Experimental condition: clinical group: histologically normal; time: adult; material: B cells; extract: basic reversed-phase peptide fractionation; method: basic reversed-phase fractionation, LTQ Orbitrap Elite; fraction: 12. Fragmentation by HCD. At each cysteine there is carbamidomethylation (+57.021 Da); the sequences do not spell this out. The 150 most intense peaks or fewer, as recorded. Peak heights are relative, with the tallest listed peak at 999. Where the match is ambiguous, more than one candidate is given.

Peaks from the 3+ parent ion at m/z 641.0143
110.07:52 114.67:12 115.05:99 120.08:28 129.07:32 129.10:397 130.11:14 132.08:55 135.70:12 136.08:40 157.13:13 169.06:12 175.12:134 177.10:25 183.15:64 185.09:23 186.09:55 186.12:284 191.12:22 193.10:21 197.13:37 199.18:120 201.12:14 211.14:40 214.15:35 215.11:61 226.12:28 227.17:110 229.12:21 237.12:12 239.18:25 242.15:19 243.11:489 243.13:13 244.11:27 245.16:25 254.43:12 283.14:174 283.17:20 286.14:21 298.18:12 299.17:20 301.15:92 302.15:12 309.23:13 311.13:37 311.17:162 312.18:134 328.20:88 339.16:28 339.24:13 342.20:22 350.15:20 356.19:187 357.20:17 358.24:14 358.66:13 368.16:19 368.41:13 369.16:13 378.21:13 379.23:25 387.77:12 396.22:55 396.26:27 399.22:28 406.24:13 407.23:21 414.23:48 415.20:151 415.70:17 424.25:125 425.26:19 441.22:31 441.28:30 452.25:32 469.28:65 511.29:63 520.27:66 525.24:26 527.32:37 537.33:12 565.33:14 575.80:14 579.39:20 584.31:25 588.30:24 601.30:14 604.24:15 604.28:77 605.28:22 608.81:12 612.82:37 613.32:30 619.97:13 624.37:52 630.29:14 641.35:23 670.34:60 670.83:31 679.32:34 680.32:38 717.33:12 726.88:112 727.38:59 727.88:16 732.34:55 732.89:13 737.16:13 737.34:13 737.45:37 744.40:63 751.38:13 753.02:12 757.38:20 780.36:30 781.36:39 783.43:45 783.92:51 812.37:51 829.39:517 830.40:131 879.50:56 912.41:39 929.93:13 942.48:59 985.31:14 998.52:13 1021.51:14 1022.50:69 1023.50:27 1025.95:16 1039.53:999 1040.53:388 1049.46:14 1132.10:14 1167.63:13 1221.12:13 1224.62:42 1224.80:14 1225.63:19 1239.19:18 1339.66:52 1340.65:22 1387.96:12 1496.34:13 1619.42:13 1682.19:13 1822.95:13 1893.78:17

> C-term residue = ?
Arginine, symbol R.

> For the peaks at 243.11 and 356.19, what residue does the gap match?
Measured gap 113.08 versus residue mass 113.08: a match to leucine or isoleucine (L/I).

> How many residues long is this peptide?
17 residues long.

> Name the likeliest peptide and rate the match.
GGQLLLDGKPLPQYEHR (prob. 0.99)

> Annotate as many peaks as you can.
{"110.07": "Imm-H", "115.05": "b2", "136.08": "Imm-Y", "175.12": "y1", "183.15": "PL-CO internal", "186.09": "GQ internal", "186.12": "GK internal", "199.18": "LL-CO internal", "201.12": "LD-CO internal", "211.14": "PL internal", "214.15": "QL-CO internal", "215.11": "a3", "226.12": "PQ internal", "227.17": "LL internal", "229.12": "LD internal", "242.15": "QL internal", "243.11": "b3", "244.11": "b3 isotope", "283.17": "GKP internal", "286.14": "LDG internal", "299.17": "GQL internal", "301.15": "DGK internal", "302.15": "DGK internal isotope", "328.20": "a4", "339.16": "b4-NH3", "339.24": "KPL internal", "342.20": "LLD internal", "356.19": "b4", "357.20": "b4 isotope", "396.26": "GKPL internal", "399.22": "LLDG internal", "414.23": "LDGK internal", "415.20": "y6 2+", "415.70": "y6 2+ isotope", "441.22": "y3", "441.28": "a5", "452.25": "b5-NH3", "469.28": "b5", "520.27": "y8 2+", "565.33": "b6-NH3", "575.80": "y9-NH3 2+", "584.31": "y9 2+", "604.28": "y4", "605.28": "y4 isotope", "612.82": "y10 2+", "613.32": "y10 2+ isotope", "670.34": "y11 2+", "726.88": "y12 2+", "727.38": "y12 2+ isotope", "727.88": "y12 2+ 2nd isotope", "732.34": "y5", "783.43": "y13 2+", "783.92": "y13 2+ isotope", "812.37": "y6-NH3", "829.39": "y6", "830.40": "y6 isotope", "942.48": "y7", "1022.50": "y8-NH3", "1023.50": "y8-NH3 isotope", "1039.53": "y8", "1040.53": "y8 isotope", "1167.63": "y9", "1339.66": "y11"}

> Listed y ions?
y1, y3, y4, y5, y6, y7, y8, y9, y10, y11, y12 and y13.

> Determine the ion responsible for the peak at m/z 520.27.
At m/z 520.27 the ion is y8 2+, which denotes the last 8 residues (PLPQYEHR), charge 2+.